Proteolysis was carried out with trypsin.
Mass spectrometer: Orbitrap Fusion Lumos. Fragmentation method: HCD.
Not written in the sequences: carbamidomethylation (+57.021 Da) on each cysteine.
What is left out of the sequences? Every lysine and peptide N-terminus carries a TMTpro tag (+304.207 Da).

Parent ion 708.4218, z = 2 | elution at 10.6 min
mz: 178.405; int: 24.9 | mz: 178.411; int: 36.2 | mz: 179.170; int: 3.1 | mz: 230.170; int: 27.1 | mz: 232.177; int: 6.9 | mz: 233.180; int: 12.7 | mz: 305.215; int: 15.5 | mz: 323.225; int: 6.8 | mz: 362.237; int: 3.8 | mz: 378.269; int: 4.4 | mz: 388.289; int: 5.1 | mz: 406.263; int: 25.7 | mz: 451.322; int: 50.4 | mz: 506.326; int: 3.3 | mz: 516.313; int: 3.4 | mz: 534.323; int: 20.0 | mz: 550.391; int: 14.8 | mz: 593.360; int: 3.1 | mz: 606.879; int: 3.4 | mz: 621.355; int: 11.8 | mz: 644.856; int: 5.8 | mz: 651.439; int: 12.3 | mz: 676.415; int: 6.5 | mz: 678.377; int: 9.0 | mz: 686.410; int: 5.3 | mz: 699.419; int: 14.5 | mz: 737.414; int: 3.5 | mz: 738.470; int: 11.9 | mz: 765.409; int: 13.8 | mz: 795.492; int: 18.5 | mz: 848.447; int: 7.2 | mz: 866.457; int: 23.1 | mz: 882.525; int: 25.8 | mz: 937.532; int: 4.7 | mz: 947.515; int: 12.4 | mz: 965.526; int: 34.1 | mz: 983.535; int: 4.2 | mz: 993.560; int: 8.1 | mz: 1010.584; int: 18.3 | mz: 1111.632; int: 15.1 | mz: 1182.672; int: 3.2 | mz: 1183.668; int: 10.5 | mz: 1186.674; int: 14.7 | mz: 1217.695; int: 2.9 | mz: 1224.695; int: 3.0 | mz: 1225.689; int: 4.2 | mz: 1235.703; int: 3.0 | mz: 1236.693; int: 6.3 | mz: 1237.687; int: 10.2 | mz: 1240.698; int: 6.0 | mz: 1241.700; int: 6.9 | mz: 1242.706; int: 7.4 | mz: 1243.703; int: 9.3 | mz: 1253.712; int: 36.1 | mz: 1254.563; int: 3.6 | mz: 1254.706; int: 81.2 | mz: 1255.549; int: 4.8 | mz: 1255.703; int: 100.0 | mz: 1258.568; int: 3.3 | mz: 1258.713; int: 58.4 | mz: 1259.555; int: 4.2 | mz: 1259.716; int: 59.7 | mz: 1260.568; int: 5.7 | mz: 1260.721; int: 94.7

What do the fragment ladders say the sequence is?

For the precursor at m/z 708.4218 in charge state 2+, the neutral mass is 1414.829 Da.

y ladder from the C-terminus, baseline water + proton = 19.018:
y1 451.322: +432.304 = K(+304.21)
y2 550.391: +99.069 = V
y3 651.439: +101.048 = T
y4 738.470: +87.031 = S
y5 795.492: +57.022 = G
y6 882.525: +87.033 = S
y7 1010.584: +128.059 = Q
From the end of the y ladder to the whole peptide (MH+): 405.25 = T with the terminal +304.21

Here is the b series, read from the N-terminus and starting from a proton (1.007):
b1 406.263: +405.256 = T with the terminal +304.21
b2 534.323: +128.060 = Q
b3 621.355: +87.032 = S
b4 678.377: +57.022 = G
b5 765.409: +87.032 = S
b6 866.457: +101.048 = T
b7 965.526: +99.069 = V
From the final b ion to the whole peptide (MH+ minus water): 432.30 = K(+304.21)

Sequence matched: TQSGSTVK (theoretical mass 1414.828 Da).

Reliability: secure
Assignments: 451.322 is y1; 550.391 is y2; 651.439 is y3; 738.470 is y4; 795.492 is y5; 882.525 is y6; 1010.584 is y7; 406.263 is b1; 534.323 is b2; 621.355 is b3; 678.377 is b4; 765.409 is b5; 866.457 is b6; 965.526 is b7; 993.560 is y7-NH3; 516.313 is b2-H2O; 848.447 is b6-H2O; 947.515 is b7-H2O; 378.269 is a1; 506.326 is a2; 593.360 is a3; 737.414 is a5; 937.532 is a7; 699.419 is precursor-H2O++; 305.215 is intact tag